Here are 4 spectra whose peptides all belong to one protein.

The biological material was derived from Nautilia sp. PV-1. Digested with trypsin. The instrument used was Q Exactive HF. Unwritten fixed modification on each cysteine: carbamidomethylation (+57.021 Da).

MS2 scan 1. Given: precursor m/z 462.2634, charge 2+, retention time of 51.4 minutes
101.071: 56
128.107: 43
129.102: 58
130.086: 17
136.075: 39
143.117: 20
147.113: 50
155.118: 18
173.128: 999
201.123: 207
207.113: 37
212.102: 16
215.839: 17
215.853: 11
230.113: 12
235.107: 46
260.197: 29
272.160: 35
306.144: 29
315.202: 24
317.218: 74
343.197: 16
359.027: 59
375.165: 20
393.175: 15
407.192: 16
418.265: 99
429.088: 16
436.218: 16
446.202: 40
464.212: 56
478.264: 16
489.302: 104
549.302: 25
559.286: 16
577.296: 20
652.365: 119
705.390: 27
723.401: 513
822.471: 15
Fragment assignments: 147.113 y_1 +K, 260.197 y_2 +I, 317.218 y_3 +G, 418.265 y_4 +T, 489.302 y_5 +A, 652.365 y_6 +Y, 723.401 y_7 +A, 822.471 y_8 +V, 201.123 b_2 +TV, 272.160 b_3 +A, 129.102 y_1-18, 130.086 y_1-17, 705.390 y_7-18, 173.128 a_2, 207.113 internal AY-28, 212.102 internal ATG-18, 230.113 internal ATG, 235.107 internal AY, 306.144 internal AYA, 343.197 internal ATGI, 393.175 internal YATG, 407.192 internal AYAT, 136.075 imm(Y)
Ranking:
  TVAYATGIK: 99%

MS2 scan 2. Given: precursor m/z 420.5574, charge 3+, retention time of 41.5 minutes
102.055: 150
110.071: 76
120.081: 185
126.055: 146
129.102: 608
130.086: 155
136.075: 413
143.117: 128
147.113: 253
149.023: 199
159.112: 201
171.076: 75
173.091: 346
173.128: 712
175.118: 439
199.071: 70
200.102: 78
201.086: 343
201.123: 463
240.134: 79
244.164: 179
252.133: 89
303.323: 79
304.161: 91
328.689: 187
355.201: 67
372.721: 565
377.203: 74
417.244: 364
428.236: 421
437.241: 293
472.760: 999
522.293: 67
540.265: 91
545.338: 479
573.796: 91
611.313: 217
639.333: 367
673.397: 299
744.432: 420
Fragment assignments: 175.118 y_1 +R, 304.161 y_2 +E, 417.244 y_3 +L, 545.338 y_4 +K, 673.397 y_5 +Q, 744.432 y_6 +A, 372.721 y_6^2, 437.241 y_7^2 +E, 472.760 y_8^2 +A, 522.293 y_9^2 +V, 328.689 y_5-17^2, 428.236 y_7-18^2, 199.071 b_2-18, 102.055 a_1, 173.091 internal AE-28, 200.102 internal AQ, 201.086 internal AE
Ranking:
  ESVAEAQKLER: 99%

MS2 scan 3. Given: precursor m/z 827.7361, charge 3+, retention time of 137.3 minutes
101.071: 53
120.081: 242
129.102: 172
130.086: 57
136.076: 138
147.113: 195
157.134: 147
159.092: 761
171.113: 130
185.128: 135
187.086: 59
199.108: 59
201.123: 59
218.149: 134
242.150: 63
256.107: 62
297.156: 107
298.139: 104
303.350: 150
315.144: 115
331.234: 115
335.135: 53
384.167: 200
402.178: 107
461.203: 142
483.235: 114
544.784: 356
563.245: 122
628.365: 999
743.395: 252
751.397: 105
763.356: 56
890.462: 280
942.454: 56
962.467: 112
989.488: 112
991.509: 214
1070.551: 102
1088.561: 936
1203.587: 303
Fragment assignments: 147.113 y_1 +K, 218.149 y_2 +A, 331.234 y_3 +L, 628.365 y_6 +PAE, 743.395 y_7 +D, 890.462 y_8 +F, 991.509 y_9 +T, 1088.561 y_10 +P, 544.784 y_10^2, 1203.587 y_11 +D, 315.144 b_3 +GAW, 402.178 b_4 +S, 129.102 y_1-18, 130.086 y_1-17, 201.123 y_2-17, 1070.551 y_10-18, 384.167 b_4-18, 483.235 b_5-18, 101.071 a_2, 157.134 internal LA-28, 171.113 internal PT-28, 185.128 internal LA, 199.108 internal PT, 298.139 internal PAE, 335.135 internal YGN, 461.203 internal DPTF, 120.081 imm(F), 136.076 imm(Y), 159.092 imm(W)
Ranking:
  GAWSVTTQYGNIDPTFDPAELAK: 99%

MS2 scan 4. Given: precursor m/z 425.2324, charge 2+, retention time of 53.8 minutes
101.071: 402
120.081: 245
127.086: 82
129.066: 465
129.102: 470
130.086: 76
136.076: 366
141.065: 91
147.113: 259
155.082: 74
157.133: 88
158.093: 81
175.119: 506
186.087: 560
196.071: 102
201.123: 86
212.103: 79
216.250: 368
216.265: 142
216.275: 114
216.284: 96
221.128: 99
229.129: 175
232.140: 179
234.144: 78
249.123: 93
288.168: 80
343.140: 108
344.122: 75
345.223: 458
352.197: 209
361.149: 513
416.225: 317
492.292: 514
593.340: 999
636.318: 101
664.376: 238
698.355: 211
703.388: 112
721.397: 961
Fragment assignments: 175.119 y_1 +R, 232.140 y_2 +G, 345.223 y_3 +I, 492.292 y_4 +F, 593.340 y_5 +T, 664.376 y_6 +A, 721.397 y_7 +G, 129.066 b_2 +GA, 186.087 b_3 +G, 288.168 y_5-18^2, 703.388 y_7-18, 352.197 y_7-18^2, 101.071 a_2, 158.093 a_3, 416.225 parent-18^2, 221.128 internal TF-28, 249.123 internal TF, 120.081 imm(F)
Ranking:
  GAGATFIGR: 99%

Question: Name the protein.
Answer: OorB subunit of 2-oxoglutarate:acceptor oxidoreductase (NAMH_1227, B9L5I2, Nautilia profundicola).

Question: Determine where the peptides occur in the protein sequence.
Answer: TVAYATGIK (73-81), GAWSVTTQYGNIDPTFDPAELAK (140-162), GAGATFIGR (163-171), ESVAEAQKLER (172-182).

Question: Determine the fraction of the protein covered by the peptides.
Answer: 19% of the protein: 52 of 276 residues.